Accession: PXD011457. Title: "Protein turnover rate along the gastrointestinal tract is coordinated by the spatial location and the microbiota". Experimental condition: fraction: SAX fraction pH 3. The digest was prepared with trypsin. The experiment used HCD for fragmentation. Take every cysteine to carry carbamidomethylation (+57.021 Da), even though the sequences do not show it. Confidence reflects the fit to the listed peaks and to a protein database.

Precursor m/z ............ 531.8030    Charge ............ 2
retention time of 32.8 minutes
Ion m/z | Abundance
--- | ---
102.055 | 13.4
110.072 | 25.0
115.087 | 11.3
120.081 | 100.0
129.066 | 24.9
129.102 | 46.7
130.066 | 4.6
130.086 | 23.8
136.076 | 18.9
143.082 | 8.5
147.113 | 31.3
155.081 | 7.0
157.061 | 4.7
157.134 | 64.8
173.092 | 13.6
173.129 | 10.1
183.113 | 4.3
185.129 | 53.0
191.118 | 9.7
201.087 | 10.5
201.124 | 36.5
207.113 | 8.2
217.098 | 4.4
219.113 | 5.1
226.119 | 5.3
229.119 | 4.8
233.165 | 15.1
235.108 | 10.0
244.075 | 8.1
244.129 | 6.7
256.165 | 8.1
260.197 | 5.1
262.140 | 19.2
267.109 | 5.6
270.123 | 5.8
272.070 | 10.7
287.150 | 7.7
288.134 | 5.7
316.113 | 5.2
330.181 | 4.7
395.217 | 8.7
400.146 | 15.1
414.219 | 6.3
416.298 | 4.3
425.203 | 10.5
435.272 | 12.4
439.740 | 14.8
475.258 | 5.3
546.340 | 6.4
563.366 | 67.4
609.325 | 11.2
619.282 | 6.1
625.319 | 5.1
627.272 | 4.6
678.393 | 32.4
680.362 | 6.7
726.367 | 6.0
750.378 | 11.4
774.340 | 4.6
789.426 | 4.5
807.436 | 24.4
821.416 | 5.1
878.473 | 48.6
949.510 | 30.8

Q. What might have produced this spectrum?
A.
* LAAEDFRLK, probability 99%

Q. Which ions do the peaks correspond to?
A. {"120.081": "imm(F)", "563.366": "y4", "157.134": "a2", "185.129": "b2", "878.473": "y7", "129.102": "y1-H2O", "678.393": "y5", "147.113": "y1", "949.510": "y8", "807.436": "y6", "130.086": "y1-NH3", "439.740": "y7 2+", "173.092": "internal AE-CO", "102.055": "imm(E)", "115.087": "internal AA-CO", "201.087": "internal AE", "395.217": "y6-H2O 2+", "143.082": "internal AA", "256.165": "b3", "546.340": "y4-NH3", "475.258": "y8 2+", "316.113": "internal AED", "260.197": "y2", "789.426": "y6-H2O", "416.298": "y3"}